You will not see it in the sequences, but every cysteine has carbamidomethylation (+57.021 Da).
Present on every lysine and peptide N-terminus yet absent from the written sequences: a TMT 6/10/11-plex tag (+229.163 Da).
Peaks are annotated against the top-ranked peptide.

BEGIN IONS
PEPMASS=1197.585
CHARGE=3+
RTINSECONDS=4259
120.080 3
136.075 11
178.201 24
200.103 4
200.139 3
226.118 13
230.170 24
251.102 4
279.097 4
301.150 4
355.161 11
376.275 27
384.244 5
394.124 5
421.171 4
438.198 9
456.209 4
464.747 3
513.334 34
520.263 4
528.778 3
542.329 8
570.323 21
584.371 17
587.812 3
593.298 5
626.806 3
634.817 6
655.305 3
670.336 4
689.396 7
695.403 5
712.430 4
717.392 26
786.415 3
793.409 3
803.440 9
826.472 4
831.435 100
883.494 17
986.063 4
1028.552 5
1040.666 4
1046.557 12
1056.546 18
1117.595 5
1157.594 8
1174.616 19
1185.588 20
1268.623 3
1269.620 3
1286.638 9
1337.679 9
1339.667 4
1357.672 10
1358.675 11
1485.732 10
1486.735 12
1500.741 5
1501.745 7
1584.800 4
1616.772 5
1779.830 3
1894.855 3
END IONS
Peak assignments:
831.44 → b5
513.33 → y2
376.28 → y1
717.39 → b4
230.17 → tag ion
570.32 → b3
1185.59 → b8
1174.62 → y9
1056.55 → b7
584.37 → y3
883.49 → y6
226.12 → internal PQ
1486.74 → b11+i
1046.56 → y7
1358.68 → b10+i
136.08 → Imm-Y
355.16 → internal PQE
1357.67 → b10
1485.73 → b11
1286.64 → b9
803.44 → a5
1337.68 → y10
542.33 → a3
1157.59 → y9-NH3
689.40 → a4
1501.75 → y11+i
1117.60 → y8
1500.74 → y11
695.40 → y4-NH3
1028.55 → a7
394.12 → internal DYD
384.24 → b2
301.15 → internal TAQ
712.43 → y4
200.10 → internal AQ
826.47 → y5
1339.67 → b10-H2O
1584.80 → b12
251.10 → internal DY-CO
279.10 → internal DY
456.21 → internal PQET
1269.62 → b9-NH3
655.31 → internal PQETAQ
1268.62 → b9-H2O
587.81 → y9²⁺
120.08 → Imm-F
Peptide candidates:
1. PGWFNPQETAQVLDYDYYGAYGNQAHK - 99%
Molecular formula: C160[13C]8H234N38[15N]2O48 | Calculated monoisotopic mass: 3589.7308 Da | Share of listed intensity explained: 86% | Bonds covered: 21 of 26 | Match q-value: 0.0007 | Protein's organism: Mus musculus | Measured neutral mass: 3589.733 Da | Order not shown by the fragments: P1-G2, P6-Q7, L13-D16

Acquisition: Sample source (organism): Mus musculus. Recorded for this sample: run type: fraction series; material: liver; genotype: Hlcs floxed; time: 24 h fasted; tmt mix: eGFP-injected control and iCre-injected Hlcs liver knockout; fraction: 8. Proteins were subjected to digestion with trypsin. Mass spectrometer: Orbitrap Fusion Lumos. Fragmentation method: HCD.